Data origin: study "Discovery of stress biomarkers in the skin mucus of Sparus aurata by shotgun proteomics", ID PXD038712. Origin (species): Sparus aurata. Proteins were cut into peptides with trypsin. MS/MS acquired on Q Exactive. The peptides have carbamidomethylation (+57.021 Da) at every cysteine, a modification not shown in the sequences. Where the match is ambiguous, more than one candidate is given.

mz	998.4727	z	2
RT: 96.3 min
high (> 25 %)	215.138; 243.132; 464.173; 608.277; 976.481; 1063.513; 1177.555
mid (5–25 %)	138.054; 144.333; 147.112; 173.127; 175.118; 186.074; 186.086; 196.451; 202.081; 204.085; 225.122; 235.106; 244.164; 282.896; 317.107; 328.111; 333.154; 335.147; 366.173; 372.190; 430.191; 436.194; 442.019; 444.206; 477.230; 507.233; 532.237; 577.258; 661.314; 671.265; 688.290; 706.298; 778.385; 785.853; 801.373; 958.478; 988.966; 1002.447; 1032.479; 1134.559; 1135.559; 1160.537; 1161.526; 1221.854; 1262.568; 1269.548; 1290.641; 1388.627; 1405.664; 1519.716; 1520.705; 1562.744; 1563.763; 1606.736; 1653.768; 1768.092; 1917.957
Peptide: ELFSNDINSPTGITATCR
Assignment confidence: confident
Precursor mass error: -3.0 ppm
Matched intensity: 67%
Cleavages seen: 14 of 17
Source protein: Thymopoietin a (tmpoa, A0A671V601)
Residues: 453-470
Protein's organism: Sparus aurata
Order not shown by the fragments: E1-L2, P10-T11, G12-I13
Peak identities: 175.118 (y1), 202.081 (SN internal), 215.138 (a2), 225.122 (b2-18), 235.106 (FS internal), 243.132 (b2), 317.107 (SND internal), 335.147 (y2), 372.190 (b3-18), 430.191 (SNDI internal), 436.194 (y3), 464.173 (FSND internal), 477.230 (b4), 507.233 (y4), 608.277 (y5), 688.290 (b6-18), 706.298 (b6), 778.385 (y7), 801.373 (b7-18), 958.478 (y9-18), 976.481 (y9), 1002.447 (b9-18), 1063.513 (y10), 1160.537 (y11-17), 1177.555 (y11), 1290.641 (y12), 1388.627 (y13-17), 1405.664 (y13), 1519.716 (y14), 1606.736 (y15)